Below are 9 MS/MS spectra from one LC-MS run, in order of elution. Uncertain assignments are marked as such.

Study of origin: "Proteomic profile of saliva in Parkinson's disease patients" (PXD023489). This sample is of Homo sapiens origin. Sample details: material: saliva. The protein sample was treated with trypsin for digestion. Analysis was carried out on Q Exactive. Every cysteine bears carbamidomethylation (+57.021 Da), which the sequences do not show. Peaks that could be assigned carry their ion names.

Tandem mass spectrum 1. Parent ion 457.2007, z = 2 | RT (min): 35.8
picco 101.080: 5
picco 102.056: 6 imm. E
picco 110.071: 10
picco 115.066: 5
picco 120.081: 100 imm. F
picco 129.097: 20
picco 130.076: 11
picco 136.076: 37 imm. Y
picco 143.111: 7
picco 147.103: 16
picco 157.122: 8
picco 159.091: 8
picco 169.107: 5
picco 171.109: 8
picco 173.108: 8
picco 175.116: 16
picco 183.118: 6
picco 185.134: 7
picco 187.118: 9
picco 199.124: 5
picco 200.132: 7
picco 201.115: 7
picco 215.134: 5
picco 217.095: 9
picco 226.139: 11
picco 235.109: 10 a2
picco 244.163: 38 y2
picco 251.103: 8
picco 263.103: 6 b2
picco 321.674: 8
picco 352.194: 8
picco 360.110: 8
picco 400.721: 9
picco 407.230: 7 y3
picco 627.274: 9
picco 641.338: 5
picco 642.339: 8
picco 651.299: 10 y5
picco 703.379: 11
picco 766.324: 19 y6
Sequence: FDEDYPK (90%)
Explained intensity: 47%
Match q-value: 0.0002
Stretches of unproven order: E3-D4, P6-K7

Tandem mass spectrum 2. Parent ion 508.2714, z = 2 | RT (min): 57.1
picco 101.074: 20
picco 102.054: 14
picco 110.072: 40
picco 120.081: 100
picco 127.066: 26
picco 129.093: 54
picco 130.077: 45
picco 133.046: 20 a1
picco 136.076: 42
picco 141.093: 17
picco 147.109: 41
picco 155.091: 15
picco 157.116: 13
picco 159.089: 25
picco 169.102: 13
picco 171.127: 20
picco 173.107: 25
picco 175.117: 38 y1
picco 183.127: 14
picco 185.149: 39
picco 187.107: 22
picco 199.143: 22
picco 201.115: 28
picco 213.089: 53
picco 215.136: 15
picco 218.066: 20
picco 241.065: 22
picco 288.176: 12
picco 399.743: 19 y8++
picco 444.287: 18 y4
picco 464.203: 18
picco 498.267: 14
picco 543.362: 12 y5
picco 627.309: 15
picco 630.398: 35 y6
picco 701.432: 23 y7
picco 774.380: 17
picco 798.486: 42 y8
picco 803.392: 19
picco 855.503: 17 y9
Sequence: CGPASVIGVR (99%)
Explained intensity: 21%
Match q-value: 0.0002
Stretches of unproven order: I7-V9

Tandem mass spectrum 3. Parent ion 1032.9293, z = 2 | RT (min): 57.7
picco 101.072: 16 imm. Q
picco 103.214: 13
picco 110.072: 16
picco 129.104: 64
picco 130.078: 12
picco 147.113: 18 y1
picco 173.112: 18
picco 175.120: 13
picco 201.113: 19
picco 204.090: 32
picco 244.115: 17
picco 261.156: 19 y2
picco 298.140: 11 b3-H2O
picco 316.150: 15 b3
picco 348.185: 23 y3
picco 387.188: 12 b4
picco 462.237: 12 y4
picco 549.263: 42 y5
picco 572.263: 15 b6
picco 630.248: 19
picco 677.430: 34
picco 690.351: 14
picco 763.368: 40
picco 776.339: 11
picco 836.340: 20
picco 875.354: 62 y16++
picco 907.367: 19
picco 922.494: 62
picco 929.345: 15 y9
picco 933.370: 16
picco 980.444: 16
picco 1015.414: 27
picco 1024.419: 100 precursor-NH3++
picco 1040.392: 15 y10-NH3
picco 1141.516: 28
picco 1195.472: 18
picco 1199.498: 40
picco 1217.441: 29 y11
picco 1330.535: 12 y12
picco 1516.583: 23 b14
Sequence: LSDAGQYLCQAGDDSNSNK, carrying a sodium ion in place of a proton (+21.982 Da) at an undetermined site (90%)

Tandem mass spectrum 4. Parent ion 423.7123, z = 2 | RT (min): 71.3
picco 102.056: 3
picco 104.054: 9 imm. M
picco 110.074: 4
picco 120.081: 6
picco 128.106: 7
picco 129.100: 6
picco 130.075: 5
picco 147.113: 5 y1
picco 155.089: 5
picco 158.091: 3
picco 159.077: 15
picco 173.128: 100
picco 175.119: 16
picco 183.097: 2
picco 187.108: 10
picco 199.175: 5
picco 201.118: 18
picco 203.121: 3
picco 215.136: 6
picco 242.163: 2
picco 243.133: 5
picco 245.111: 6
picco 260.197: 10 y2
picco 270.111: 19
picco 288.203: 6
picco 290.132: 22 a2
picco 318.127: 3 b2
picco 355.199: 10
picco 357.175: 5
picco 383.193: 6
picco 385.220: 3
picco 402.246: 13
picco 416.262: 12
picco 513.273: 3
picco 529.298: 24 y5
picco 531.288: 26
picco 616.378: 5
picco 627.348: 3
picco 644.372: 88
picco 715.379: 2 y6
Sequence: MWPGDIK (50%) / anything else (50%)

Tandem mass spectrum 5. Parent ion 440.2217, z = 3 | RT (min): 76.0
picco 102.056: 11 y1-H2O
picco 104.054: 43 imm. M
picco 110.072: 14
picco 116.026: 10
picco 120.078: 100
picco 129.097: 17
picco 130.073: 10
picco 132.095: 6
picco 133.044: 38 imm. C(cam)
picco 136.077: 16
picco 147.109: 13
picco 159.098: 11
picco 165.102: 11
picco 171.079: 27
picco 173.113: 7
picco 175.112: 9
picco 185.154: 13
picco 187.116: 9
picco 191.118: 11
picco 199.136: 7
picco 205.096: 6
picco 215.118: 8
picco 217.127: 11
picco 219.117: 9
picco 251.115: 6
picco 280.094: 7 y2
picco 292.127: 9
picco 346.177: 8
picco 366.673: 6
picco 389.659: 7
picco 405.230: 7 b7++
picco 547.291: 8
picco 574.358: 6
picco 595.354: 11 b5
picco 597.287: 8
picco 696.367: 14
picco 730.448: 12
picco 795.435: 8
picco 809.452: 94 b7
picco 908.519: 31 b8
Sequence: LVRPEVDVMCT (65%) / anything else (35%)

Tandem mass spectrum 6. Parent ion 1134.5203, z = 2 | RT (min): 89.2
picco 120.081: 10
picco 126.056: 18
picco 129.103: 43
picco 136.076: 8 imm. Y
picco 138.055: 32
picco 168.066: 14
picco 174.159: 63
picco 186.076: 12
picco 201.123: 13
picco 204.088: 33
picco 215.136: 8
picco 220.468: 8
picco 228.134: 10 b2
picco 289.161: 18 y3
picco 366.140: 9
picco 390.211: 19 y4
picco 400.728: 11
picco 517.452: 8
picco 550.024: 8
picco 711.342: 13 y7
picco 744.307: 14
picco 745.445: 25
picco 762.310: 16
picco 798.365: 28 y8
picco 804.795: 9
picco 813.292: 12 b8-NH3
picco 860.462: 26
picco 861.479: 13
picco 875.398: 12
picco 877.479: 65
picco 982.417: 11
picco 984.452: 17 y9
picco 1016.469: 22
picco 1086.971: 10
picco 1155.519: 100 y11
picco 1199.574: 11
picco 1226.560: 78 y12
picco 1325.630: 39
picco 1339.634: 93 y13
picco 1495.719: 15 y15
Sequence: INSNDDNGVLAGNWSGTYTGGR (90%)
Explained intensity: 42%
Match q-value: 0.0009
Stretches of unproven order: I1-N2, S3-N7, G8-V9, G12-N13, G16-Y18, G20-R22

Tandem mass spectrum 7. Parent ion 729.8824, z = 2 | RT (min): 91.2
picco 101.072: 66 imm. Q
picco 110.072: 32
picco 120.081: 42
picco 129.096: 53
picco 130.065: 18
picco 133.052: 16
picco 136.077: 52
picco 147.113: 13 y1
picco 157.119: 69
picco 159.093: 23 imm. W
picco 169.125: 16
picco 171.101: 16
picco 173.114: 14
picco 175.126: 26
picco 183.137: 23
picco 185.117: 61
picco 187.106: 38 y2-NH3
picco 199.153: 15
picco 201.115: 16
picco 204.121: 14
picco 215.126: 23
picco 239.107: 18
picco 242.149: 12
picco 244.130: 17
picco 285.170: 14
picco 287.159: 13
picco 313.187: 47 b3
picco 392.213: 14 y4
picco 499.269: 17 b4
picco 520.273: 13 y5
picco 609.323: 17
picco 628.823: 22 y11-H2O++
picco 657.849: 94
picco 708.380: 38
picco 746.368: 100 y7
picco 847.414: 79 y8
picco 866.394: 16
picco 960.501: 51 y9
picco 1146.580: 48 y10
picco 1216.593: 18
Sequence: ALQWLTPEQTSGK (99%)
Explained intensity: 41%
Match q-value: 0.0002
Stretches of unproven order: A1-Q3, P7-E8, T10-G12

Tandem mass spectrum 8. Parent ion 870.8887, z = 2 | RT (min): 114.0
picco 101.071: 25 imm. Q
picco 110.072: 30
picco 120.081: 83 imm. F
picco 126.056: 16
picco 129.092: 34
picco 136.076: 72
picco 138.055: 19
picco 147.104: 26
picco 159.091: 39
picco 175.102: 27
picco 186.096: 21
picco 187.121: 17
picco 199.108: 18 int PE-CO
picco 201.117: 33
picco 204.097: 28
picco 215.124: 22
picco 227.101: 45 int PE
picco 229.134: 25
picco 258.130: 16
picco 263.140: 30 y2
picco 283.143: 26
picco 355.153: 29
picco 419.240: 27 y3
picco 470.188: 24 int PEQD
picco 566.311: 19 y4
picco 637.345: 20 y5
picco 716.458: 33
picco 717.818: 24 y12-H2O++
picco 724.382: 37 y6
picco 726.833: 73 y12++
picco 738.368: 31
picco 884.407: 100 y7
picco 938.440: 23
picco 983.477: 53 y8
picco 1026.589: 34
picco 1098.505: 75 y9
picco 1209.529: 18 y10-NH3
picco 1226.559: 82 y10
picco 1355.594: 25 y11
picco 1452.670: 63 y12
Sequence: SSNPEQDVCSAFRPF (99%)
Explained intensity: 58%
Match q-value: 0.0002
Stretches of unproven order: S1-N3, P14-F15

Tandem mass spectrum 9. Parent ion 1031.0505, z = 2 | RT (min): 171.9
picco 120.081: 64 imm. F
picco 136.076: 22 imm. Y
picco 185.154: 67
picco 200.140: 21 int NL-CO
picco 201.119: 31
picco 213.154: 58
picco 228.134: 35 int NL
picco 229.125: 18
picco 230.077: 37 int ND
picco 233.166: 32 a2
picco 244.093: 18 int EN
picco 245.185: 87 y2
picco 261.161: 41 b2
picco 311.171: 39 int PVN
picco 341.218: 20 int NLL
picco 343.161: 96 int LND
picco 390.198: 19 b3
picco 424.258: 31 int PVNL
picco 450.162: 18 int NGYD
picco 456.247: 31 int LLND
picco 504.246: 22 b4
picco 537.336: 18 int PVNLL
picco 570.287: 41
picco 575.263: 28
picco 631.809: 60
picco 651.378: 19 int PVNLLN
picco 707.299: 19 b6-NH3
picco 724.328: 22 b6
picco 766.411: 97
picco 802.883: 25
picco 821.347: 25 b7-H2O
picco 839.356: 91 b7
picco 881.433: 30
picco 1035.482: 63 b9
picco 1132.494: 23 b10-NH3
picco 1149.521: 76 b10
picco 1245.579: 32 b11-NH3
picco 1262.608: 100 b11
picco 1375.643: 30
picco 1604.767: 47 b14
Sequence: IFENGYDPVNLLNDIVIL (99%)
Explained intensity: 71%
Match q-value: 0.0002
Stretches of unproven order: I1-F2, G5-Y6, P8-V9, L12-D14, I15-V16